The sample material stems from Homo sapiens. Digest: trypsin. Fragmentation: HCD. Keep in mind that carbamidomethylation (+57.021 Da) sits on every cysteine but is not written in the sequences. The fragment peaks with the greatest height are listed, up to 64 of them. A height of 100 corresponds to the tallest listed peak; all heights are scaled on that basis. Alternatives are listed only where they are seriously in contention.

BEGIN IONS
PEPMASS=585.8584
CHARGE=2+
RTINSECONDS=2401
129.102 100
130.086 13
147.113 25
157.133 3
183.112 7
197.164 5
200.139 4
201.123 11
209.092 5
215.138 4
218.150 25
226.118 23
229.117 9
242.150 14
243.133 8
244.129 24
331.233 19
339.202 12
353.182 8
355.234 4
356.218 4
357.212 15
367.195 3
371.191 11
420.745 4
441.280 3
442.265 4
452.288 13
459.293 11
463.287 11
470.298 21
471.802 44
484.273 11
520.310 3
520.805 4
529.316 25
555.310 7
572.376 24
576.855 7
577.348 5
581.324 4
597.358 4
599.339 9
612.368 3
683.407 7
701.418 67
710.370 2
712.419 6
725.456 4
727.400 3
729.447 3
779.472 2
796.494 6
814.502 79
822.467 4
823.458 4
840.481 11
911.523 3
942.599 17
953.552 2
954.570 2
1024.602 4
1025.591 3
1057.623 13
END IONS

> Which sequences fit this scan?
1. LDKLELQLAK: very strong, 99%

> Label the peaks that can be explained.
  129.102 y1-H2O
  130.086 y1-NH3
  147.113 y1
  200.139 y2-H2O
  201.123 a2
  215.138 LE-CO internal
  218.150 y2
  229.117 b2
  242.150 LQ internal
  243.133 LE internal
  244.129 DK internal
  331.233 y3
  339.202 b3-H2O
  353.182 ELQ-H2O internal
  355.234 LQL internal
  356.218 LEL internal
  357.212 b3
  371.191 ELQ internal
  420.745 b7^2+
  441.280 y4-H2O
  442.265 y4-NH3
  452.288 b4-H2O
  459.293 y4
  463.287 y8-NH3^2+
  470.298 b4
  471.802 y8^2+
  484.273 LELQ internal
  520.310 y9-H2O^2+
  520.805 y9-NH3^2+
  529.316 y9^2+
  572.376 y5
  576.855 precursor-H2O^2+
  577.348 precursor-NH3^2+
  581.324 b5-H2O
  599.339 b5
  683.407 y6-H2O
  701.418 y6
  712.419 b6
  796.494 y7-H2O
  814.502 y7
  822.467 b7-H2O
  823.458 b7-NH3
  840.481 b7
  942.599 y8
  1024.602 b9
  1057.623 y9

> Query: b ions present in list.
b2, b3, b4, b5, b6, b7 and b9.

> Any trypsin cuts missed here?
Missed after K3; count 1.

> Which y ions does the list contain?
y1, y2, y3, y4, y5, y6, y7, y8 and y9.